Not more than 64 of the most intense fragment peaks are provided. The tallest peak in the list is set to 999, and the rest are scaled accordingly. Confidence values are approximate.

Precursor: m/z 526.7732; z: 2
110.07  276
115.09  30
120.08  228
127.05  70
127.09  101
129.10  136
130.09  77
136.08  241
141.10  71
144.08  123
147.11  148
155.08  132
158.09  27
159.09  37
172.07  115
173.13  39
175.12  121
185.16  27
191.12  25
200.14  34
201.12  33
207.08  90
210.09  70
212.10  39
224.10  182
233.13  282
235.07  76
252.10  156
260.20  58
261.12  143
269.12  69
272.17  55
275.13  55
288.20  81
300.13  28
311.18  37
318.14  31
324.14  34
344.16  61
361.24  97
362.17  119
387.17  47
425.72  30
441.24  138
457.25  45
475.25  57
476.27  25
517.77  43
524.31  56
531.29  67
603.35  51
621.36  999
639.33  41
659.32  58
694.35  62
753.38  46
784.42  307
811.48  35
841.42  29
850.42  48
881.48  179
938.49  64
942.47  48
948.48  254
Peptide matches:
1. NGPYPYTLK	confident, 99%
Formula: C50H73N11O14
Intensity explained: 61%
Bonds covered: 8 of 8
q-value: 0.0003
Precursor neutral mass: 1051.532 Da
Assigned peaks: 147.11 y1, 260.20 y2, 361.24 y3, 524.31 y4, 621.36 y5, 311.18 y5(2+), 784.42 y6, 881.48 y7, 441.24 y7(2+), 938.49 y8, 172.07 b2, 269.12 b3, 129.10 y1-H2O, 130.09 y1-NH3, 603.35 y5-H2O, 252.10 b3-NH3, 144.08 a2, 517.77 parent-H2O(2+), 127.09 int. GP-CO, 155.08 int. GP, 233.13 int. PY-CO, 261.12 int. PY, 318.14 int. GPY, 344.16 int. PYT-H2O, 362.17 int. PYT, 475.25 int. PYTL, 136.08 imm. Y

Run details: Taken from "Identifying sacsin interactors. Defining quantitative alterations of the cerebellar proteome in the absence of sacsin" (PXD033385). The study's record names Homo sapiens and Mus musculus. Recorded for this sample: strain: C57BL/6; material: cerebellum; genotype: Sacs knockout; extract: whole tissue lysate (8 M urea); method: Orbitrap Exploris 480. Enzymatic digestion was performed using trypsin. Fragmented by HCD.